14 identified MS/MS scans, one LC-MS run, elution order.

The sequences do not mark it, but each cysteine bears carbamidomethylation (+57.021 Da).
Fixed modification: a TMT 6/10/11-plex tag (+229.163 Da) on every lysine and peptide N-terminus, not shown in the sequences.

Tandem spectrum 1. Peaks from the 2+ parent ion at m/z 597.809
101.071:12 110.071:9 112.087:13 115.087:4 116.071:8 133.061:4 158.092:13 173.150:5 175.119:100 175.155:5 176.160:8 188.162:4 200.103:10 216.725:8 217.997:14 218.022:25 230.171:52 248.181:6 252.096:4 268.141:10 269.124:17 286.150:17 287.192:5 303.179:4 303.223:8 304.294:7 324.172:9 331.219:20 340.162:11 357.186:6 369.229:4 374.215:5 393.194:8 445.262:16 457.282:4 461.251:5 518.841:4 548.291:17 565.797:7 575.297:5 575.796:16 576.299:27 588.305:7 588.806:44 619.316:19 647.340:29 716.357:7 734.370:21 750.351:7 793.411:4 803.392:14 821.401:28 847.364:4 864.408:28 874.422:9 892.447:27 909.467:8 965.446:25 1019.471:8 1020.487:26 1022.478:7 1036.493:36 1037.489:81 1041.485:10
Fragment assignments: 101.071 is imm Q, 112.087 is imm R-NH3, 158.092 is y1-NH3, 175.119 is y1, 200.103 is int. AQ, 230.171 is tag ion, 286.150 is y2-NH3, 303.179 is y2, 303.223 is a1, 331.219 is b1, 357.186 is y3-NH3, 374.215 is y3, 445.262 is b2, 461.251 is y4, 576.299 is b3, 588.806 is prec-H2O++, 619.316 is y6, 647.340 is b4, 716.357 is b5-H2O, 734.370 is b5, 750.351 is y7, 793.411 is a6, 803.392 is b6-H2O, 821.401 is b6, 847.364 is y8-NH3, 864.408 is y8, 874.422 is b7-H2O, 892.447 is b7, 1020.487 is b8
Proposed sequence: TNMASSAQR (confidence 99%)
Modified residues: only the fixed ones; Cleavages seen: 8 of 8; Source protein: Centrin 2 (Cetn2, G3V9W0); Neutral mass: 1193.603 Da

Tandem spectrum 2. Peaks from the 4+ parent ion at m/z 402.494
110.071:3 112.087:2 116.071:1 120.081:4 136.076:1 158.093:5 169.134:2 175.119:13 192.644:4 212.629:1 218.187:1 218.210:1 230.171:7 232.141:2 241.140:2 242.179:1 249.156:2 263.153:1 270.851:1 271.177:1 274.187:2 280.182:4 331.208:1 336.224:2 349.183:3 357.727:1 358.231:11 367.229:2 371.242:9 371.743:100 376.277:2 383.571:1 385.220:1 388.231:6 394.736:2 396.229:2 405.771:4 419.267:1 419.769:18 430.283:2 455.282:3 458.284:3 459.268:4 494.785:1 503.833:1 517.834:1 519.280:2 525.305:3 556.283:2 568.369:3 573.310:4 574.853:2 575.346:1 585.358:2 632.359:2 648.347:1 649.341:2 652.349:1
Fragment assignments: 110.071 is imm H, 112.087 is imm R-NH3, 158.093 is y1-NH3, 175.119 is y1, 212.629 is b2++, 230.171 is tag ion, 232.141 is y2, 241.140 is b3++, 280.182 is b4+++, 331.208 is y3, 367.229 is b1, 383.571 is b7+++, 385.220 is y8++, 388.231 is y4, 419.769 is b4++, 459.268 is y5, 517.834 is b6++, 556.283 is y6-NH3, 573.310 is y6, 574.853 is b7++
Proposed sequence: HGGKPVNAGVGR (confidence 99%)
Modified residues: only the fixed ones; Cleavages seen: 10 of 11; Neutral mass: 1605.947 Da

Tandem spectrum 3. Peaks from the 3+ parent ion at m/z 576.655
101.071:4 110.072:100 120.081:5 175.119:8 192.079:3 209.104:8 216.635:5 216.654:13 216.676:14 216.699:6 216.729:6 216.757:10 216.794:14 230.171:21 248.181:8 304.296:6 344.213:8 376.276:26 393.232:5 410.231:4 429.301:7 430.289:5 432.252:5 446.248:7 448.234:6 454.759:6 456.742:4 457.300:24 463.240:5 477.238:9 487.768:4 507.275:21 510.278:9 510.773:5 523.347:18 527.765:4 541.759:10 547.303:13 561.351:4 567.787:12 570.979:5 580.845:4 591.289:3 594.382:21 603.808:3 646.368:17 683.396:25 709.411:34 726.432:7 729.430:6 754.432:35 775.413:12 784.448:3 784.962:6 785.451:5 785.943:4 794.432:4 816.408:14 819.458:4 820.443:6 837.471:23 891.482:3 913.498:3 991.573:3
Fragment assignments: 101.071 is imm Q, 110.072 is imm H, 120.081 is imm F, 209.104 is int. AH, 230.171 is tag ion, 344.213 is b1, 376.276 is y1, 410.231 is y5-H2O++, 429.301 is a2, 446.248 is b6++, 457.300 is b2, 487.768 is y6++, 510.278 is b7++, 523.347 is y2, 567.787 is b8++, 570.979 is prec-NH3+++, 594.382 is y3, 683.396 is b4, 709.411 is y4, 726.432 is a5, 754.432 is b5, 819.458 is y5-H2O, 820.443 is y5-NH3, 837.471 is y5, 891.482 is b6
Proposed sequence: NIPEAHQDAFK (confidence 99%)
Modified residues: only the fixed ones; Cleavages seen: 9 of 10; Source protein: ATP-dependent zinc metalloprotease YME1L1 (Yme1l1, Q925S8); Neutral mass: 1726.943 Da

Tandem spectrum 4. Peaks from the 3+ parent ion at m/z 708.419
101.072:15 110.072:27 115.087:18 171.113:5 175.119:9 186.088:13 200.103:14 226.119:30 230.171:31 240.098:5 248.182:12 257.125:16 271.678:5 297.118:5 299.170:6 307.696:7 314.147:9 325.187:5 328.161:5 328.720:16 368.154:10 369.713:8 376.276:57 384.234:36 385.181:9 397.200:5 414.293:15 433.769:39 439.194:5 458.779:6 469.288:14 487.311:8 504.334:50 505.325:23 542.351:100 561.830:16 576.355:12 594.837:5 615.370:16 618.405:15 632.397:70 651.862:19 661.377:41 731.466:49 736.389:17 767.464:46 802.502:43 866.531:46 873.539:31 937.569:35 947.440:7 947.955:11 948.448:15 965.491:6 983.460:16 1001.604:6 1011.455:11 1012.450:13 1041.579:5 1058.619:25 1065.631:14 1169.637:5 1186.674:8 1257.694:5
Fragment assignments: 101.072 is imm Q, 171.113 is int. VA, 186.088 is int. QG, 200.103 is int. AQ, 226.119 is int. QP, 230.171 is tag ion, 257.125 is int. QQ, 299.170 is int. QVA, 314.147 is int. QGQ, 325.187 is int. PQV, 328.161 is int. GQAA, 376.276 is y1, 385.181 is int. AQGQ, 414.293 is b2, 487.311 is y2-NH3, 504.334 is y2, 542.351 is b3, 615.370 is y3-NH3, 632.397 is y3, 731.466 is y4, 767.464 is b5, 802.502 is y5, 866.531 is b6, 873.539 is y6, 937.569 is b7, 1001.604 is y7, 1041.579 is y8-NH3, 1058.619 is y8, 1065.631 is b8, 1169.637 is y9-NH3, 1186.674 is y9
Proposed sequence: AIQPQVAQGQAAVQQK (confidence 99%)
Modified residues: only the fixed ones; Cleavages seen: 13 of 15; Source protein: E1A-binding protein p400 (Ep400, A0A0G2JU09); Neutral mass: 2122.235 Da

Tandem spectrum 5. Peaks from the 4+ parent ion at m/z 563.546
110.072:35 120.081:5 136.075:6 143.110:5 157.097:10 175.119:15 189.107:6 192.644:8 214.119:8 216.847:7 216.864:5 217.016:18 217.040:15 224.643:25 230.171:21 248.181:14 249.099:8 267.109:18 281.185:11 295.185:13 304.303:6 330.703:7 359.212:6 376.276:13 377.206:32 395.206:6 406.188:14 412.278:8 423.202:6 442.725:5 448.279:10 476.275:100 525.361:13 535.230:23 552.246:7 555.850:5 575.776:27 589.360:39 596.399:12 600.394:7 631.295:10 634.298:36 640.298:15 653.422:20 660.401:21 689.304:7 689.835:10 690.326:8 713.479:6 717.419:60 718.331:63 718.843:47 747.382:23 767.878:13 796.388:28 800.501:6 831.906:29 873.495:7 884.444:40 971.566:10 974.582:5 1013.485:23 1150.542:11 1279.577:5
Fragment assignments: 110.072 is imm H, 157.097 is int. GV, 175.119 is y1, 214.119 is int. GVG, 230.171 is tag ion, 249.099 is int. EH-H2O, 267.109 is int. EH, 377.206 is b1, 406.188 is y3, 412.278 is b2-CH4SO, 423.202 is int. GVEH, 442.725 is y7++, 448.279 is a2, 476.275 is b2, 525.361 is b3-CH4SO, 535.230 is y4, 575.776 is y9++, 589.360 is b3, 596.399 is b4-CH4SO, 631.295 is y10-H2O++, 634.298 is y5, 640.298 is y10++, 653.422 is b5-CH4SO, 660.401 is b4, 689.835 is y11++, 717.419 is b5, 747.382 is y6, 767.878 is y13++, 796.388 is y14++, 831.906 is y15++, 884.444 is y7, 1013.485 is y8, 1150.542 is y9, 1279.577 is y10
Proposed sequence: M(ox)VLAGVGVEHEHLVECAR (confidence 99%)
Modified residues: oxidation on M1; Cleavages seen: 15 of 17; Source protein: Mitochondrial-processing peptidase subunit alpha (Pmpca, P20069); Neutral mass: 2250.155 Da

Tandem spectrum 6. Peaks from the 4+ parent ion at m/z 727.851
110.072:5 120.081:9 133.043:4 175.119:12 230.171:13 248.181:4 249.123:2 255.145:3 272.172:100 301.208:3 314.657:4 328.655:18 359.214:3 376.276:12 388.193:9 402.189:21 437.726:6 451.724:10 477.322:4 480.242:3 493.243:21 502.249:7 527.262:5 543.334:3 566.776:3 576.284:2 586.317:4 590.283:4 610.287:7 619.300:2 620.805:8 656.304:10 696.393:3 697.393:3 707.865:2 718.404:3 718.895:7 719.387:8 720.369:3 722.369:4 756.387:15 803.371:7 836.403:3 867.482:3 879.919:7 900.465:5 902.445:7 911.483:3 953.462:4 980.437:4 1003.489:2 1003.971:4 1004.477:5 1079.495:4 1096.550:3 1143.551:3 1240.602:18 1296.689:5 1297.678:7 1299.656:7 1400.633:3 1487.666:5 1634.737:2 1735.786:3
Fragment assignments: 110.072 is imm H, 120.081 is imm F, 133.043 is imm C(cam), 175.119 is y1, 230.171 is tag ion, 249.123 is int. TF, 255.145 is y2-NH3, 272.172 is y2, 328.655 is b3++, 402.189 is b4++, 451.724 is b5++, 493.243 is b6-H2O++, 502.249 is b6++, 527.262 is b2, 566.776 is b7-H2O++, 586.317 is y9++, 610.287 is b8-H2O++, 619.300 is b8++, 656.304 is b3, 707.865 is y12++, 756.387 is y13++, 803.371 is b4, 836.403 is y14++, 879.919 is y15++, 902.445 is b5, 953.462 is y16++, 1003.489 is b6, 1003.971 is y17++, 1004.477 is y17++ 13C
Proposed sequence: CHEFVTFSCPGADKGPASDDPR (confidence 99%)
Modified residues: only the fixed ones; Cleavages seen: 12 of 21; Source protein: Protein kinase C beta type (Prkcb, P68403); Neutral mass: 2907.375 Da

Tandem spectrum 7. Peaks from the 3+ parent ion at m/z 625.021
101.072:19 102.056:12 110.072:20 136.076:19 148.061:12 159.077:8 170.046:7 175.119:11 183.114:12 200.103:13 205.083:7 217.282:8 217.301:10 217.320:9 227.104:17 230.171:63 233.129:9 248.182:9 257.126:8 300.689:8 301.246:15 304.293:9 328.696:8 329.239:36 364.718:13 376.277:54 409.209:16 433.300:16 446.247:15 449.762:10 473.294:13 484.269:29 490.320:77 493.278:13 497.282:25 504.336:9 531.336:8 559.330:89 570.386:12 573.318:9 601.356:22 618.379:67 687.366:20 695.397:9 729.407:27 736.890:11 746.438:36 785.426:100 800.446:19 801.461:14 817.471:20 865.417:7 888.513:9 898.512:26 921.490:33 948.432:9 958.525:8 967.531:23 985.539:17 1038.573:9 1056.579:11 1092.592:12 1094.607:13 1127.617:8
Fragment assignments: 101.072 is imm Q, 102.056 is imm E, 159.077 is int. SA, 200.103 is int. AQ, 227.104 is int. PE, 230.171 is tag ion, 257.126 is int. QQ, 376.277 is y1, 446.247 is b2, 473.294 is y2-NH3, 490.320 is y2, 531.336 is a3, 559.330 is b3, 601.356 is y3-NH3, 618.379 is y3, 729.407 is y4-NH3, 746.438 is y4, 785.426 is b5, 800.446 is y5-NH3, 817.471 is y5, 888.513 is y6, 898.512 is b6, 958.525 is y7-NH3, 967.531 is b7-H2O, 985.539 is b7, 1038.573 is b8-H2O, 1056.579 is b8, 1127.617 is b9
Proposed sequence: ESLPELSAAQQNK (confidence 99%)
Modified residues: only the fixed ones; Cleavages seen: 10 of 12; Source protein: COP9 (Constitutive photomorphogenic) homolog, subunit 7b (Arabidopsis thaliana) (Predicted), isoform CRA_b (Cops7b, A6JWJ3); Neutral mass: 1872.041 Da

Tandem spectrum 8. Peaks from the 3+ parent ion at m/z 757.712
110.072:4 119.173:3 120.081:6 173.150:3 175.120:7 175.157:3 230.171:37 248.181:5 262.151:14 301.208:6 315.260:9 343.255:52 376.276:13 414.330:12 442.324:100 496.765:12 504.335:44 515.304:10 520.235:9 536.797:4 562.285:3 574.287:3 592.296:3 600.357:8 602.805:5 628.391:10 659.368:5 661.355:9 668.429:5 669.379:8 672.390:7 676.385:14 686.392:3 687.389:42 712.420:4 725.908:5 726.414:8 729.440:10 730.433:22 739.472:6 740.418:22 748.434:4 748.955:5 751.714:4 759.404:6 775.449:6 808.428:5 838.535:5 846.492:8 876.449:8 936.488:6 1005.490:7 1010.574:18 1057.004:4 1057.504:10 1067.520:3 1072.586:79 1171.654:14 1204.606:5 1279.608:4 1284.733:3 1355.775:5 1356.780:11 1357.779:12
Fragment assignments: 120.081 is imm F, 175.120 is y1, 230.171 is tag ion, 262.151 is y2, 301.208 is b1, 496.765 is y6++, 520.235 is y4, 562.285 is b3, 602.805 is y8++, 661.355 is b4, 751.714 is prec-H2O+++, 808.428 is b5, 876.449 is b11++, 936.488 is b6, 1005.490 is b13++, 1067.520 is b7, 1204.606 is y8, 1279.608 is b9
Proposed sequence: ACTVFQMPDKDEESR (confidence 90%)
Modified residues: only the fixed ones; Cleavages seen: 10 of 14; Neutral mass: 2270.114 Da
Probably co-isolated: LVPEAVGDQK (2+, m/z 757.46): 376.276 is y1, 442.324 is b2, 504.335 is y2, 676.385 is y4, 775.449 is y5, 846.492 is y6, 1010.574 is b8, 1072.586 is y8, 1171.654 is y9

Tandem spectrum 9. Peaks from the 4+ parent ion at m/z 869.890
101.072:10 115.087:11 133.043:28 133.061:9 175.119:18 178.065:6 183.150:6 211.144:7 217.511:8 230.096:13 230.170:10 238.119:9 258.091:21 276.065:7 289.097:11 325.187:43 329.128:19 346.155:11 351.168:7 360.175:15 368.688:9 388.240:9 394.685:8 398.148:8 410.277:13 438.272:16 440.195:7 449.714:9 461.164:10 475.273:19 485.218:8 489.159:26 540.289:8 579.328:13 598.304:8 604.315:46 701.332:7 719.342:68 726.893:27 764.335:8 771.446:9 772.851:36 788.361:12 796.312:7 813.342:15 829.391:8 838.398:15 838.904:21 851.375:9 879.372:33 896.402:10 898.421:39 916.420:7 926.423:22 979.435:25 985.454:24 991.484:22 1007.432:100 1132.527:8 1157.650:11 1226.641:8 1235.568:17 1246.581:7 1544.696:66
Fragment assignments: 101.072 is imm Q, 133.043 is imm C(cam), 175.119 is y1, 183.150 is int. PL-CO, 211.144 is int. PL, 230.096 is int. PC-CO, 230.170 is tag ion, 258.091 is int. PC, 276.065 is int. DC, 289.097 is int. CQ, 325.187 is int. PLN, 329.128 is int. PCA, 388.240 is b2, 438.272 is int. PLNI, 449.714 is y7++, 475.273 is b3, 485.218 is int. CPLN, 489.159 is int. PCAC, 540.289 is y4, 604.315 is b4, 701.332 is b5-H2O, 719.342 is b5, 764.335 is y13-NH3++, 772.851 is y13++, 829.391 is y14++, 851.375 is a6, 879.372 is b6, 898.421 is y7, 979.435 is a7, 985.454 is y8, 991.484 is y17++, 1007.432 is b7, 1132.527 is y9, 1235.568 is y21++, 1544.696 is y13
Proposed sequence: GTSEDCQPCACPLNIPSNNFSPTCHLDR (confidence 99%)
Modified residues: only the fixed ones; Cleavages seen: 14 of 27; Neutral mass: 3475.531 Da

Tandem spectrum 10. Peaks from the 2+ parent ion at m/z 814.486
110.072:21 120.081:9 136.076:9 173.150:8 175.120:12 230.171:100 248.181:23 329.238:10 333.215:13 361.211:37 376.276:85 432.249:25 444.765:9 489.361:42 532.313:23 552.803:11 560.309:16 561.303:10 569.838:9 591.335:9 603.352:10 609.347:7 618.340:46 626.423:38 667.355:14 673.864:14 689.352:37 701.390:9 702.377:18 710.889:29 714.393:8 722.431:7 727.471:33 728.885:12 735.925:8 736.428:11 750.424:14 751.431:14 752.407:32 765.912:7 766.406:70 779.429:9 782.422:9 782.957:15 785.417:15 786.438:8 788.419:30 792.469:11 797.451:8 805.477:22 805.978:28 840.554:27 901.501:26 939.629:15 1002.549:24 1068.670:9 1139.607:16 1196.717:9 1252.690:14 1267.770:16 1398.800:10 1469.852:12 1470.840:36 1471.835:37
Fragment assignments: 110.072 is imm H, 230.171 is tag ion, 333.215 is a1, 361.211 is b1, 376.276 is y1, 432.249 is b2, 489.361 is y2, 532.313 is a3, 560.309 is b3, 561.303 is b8-H2O++, 618.340 is b9-NH3++, 626.423 is y3, 689.352 is b4, 727.471 is y4, 788.419 is b5, 805.477 is prec-H2O++, 805.978 is prec-NH3++, 840.554 is y5, 901.501 is b6, 939.629 is y6, 1002.549 is b7, 1068.670 is y7, 1139.607 is b8, 1196.717 is y8, 1252.690 is b9, 1267.770 is y9
Proposed sequence: MAQEVLTHLK (confidence 99%)
Modified residues: only the fixed ones; Cleavages seen: 9 of 9; Source protein: Exportin-1 (Xpo1, Q80U96); Neutral mass: 1626.957 Da

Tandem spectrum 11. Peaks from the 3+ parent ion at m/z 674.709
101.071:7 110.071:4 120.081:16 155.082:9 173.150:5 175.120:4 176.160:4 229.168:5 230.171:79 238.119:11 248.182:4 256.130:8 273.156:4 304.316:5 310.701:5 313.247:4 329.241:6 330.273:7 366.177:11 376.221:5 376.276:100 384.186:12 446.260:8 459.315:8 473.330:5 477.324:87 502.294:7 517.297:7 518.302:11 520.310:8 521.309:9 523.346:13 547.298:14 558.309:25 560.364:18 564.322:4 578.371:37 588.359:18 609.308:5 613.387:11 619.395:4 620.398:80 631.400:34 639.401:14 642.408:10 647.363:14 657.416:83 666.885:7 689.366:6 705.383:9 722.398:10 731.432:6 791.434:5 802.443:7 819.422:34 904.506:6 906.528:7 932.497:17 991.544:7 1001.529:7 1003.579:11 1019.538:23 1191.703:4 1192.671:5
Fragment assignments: 101.071 is imm Q, 120.081 is imm F, 230.171 is tag ion, 238.119 is int. PGT-H2O, 256.130 is int. PGT, 310.701 is y3++, 329.241 is b1, 376.276 is y1, 384.186 is int. PGTQ, 502.294 is y7++, 523.346 is y2, 558.309 is b3, 620.398 is y3, 705.383 is b4, 731.432 is y4-NH3, 819.422 is b5, 904.506 is a6, 906.528 is y6, 932.497 is b6, 991.544 is a7, 1001.529 is b7-H2O, 1003.579 is y7, 1019.538 is b7
Proposed sequence: VNDFNLSPGTQPFK (confidence 99%)
Modified residues: only the fixed ones; Cleavages seen: 10 of 13; Source protein: Eukaryotic translation initiation factor 2A (Eif2a, A0A8I6GH40); Neutral mass: 2021.105 Da

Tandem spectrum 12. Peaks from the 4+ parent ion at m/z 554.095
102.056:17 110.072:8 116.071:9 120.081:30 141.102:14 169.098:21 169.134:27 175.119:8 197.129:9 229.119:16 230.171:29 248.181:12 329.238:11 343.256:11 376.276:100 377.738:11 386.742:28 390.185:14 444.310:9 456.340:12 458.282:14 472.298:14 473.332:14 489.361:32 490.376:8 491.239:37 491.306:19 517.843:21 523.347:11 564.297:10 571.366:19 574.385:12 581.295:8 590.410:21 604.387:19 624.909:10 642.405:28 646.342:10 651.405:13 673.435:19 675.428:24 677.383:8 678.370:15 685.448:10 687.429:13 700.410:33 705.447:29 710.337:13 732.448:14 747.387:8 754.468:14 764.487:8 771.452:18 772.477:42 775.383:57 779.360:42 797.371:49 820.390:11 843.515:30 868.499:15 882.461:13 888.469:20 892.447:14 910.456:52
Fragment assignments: 102.056 is imm E, 120.081 is imm F, 230.171 is tag ion, 343.256 is b1, 376.276 is y1, 444.310 is y4++, 472.298 is b2, 473.332 is y2, 517.843 is y5++, 574.385 is y6++, 624.909 is y7++, 642.405 is b4, 673.435 is y8++, 868.499 is b6
Proposed sequence: IEIGPEPTLFGKPK (confidence 99%)
Modified residues: only the fixed ones; Cleavages seen: 10 of 13; Neutral mass: 2212.351 Da

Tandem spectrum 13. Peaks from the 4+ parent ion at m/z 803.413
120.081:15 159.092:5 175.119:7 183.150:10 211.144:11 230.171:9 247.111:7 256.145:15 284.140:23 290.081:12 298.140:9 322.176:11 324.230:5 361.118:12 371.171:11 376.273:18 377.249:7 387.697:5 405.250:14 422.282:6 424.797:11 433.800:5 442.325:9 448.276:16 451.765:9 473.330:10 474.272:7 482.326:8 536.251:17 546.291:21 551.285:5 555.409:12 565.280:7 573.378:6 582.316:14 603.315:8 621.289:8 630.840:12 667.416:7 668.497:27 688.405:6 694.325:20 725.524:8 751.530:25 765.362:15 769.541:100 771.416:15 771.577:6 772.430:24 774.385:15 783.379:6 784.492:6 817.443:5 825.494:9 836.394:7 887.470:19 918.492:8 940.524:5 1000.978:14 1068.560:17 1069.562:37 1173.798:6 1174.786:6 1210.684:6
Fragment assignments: 175.119 is y1, 230.171 is tag ion, 546.291 is b3, 573.378 is y5, 688.405 is y6, 774.385 is b5, 817.443 is y7, 887.470 is b6, 918.492 is y8, 1000.978 is y18++, 1210.684 is b9
Proposed sequence: MGQPMLPILPPQLDSNDSETEDATLLR (confidence 90%)
Modified residues: only the fixed ones; Cleavages seen: 9 of 26; Source protein: peptidylprolyl isomerase (Fkbp15, A0A8I6A7U0); Neutral mass: 3209.623 Da

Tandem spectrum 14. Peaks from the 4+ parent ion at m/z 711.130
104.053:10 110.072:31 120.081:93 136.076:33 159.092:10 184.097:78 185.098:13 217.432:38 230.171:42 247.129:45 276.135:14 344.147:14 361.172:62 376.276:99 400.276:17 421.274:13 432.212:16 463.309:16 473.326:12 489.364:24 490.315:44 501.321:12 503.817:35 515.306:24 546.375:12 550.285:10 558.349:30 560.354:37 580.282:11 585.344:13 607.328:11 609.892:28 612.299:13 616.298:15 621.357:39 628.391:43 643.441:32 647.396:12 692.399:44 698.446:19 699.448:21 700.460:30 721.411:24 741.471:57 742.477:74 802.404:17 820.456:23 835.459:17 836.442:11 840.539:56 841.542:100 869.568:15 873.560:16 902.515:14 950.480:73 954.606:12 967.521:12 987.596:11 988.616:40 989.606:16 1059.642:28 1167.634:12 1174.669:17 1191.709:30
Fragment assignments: 104.053 is imm M, 120.081 is imm F, 136.076 is imm Y, 230.171 is tag ion, 376.276 is y1, 400.276 is b2, 473.326 is a3, 490.315 is y2, 501.321 is b3, 558.349 is b4, 612.299 is int. PETGNI, 621.357 is y3, 692.399 is y4, 721.411 is b5, 820.456 is y5, 835.459 is b6, 950.480 is b7, 967.521 is y6, 1167.634 is y8
Proposed sequence: AVTGYNDPETGNIISLFQAMNK (confidence 99%)
Modified residues: only the fixed ones; Cleavages seen: 13 of 21; Source protein: Desmoplakin (Dsp, F1LMV6); Neutral mass: 2840.491 Da

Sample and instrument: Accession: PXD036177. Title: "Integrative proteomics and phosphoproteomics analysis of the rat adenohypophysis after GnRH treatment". The sample under study is from Rattus norvegicus. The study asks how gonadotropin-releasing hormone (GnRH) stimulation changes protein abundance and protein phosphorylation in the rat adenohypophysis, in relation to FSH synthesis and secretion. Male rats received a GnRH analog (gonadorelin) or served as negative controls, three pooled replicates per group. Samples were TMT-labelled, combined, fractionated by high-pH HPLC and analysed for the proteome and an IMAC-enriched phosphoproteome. Experimental condition: material: adenohypophysis; multiplexed conditions: negative control and GnRH (gonadorelin) treated. The proteins were cleaved with trypsin. Data were collected with HCD fragmentation on Q Exactive HF.